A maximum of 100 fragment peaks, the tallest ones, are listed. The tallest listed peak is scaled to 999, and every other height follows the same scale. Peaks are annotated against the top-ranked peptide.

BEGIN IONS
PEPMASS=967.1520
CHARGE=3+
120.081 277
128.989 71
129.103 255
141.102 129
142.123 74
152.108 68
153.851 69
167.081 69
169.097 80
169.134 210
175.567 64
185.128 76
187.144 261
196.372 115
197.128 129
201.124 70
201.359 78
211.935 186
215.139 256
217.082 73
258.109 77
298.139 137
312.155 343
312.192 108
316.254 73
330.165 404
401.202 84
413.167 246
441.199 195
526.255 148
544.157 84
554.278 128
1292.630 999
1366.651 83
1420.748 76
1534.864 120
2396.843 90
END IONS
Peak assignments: 1292.630 is y10; 215.139 is b2 +LT; 330.165 is b3 +D; 401.202 is b4 +A; 1366.651 is b13; 197.128 is b2-H2O; 312.155 is b3-H2O; 187.144 is a2; 141.102 is internal AP-CO; 169.097 is internal AP; 217.082 is internal TD; 298.139 is internal PAE; 413.167 is internal PAED; 441.199 is internal DLPD; 526.255 is internal PAEDL
Call: LTDAPAEDLPDLDLKPLEEMQNIYR - 90%
Molecular formula: C127H203N31O44S; Calculated mass: 2898.4321 Da; Mass error: +0.7 ppm; Bonds covered: 5 of 24; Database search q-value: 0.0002; Protein: DNA polymerase III subunit alpha (dnaE, O34623); Organism: Bacillus subtilis; Order taken from the database: L1-T2, P5-D13, L14-K15, P16-R25

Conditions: The origin of the sample is Bacillus subtilis subsp. subtilis str. 168. Sample details: strain: 168. Peptides were generated by digestion with trypsin. Spectrometer: Q Exactive.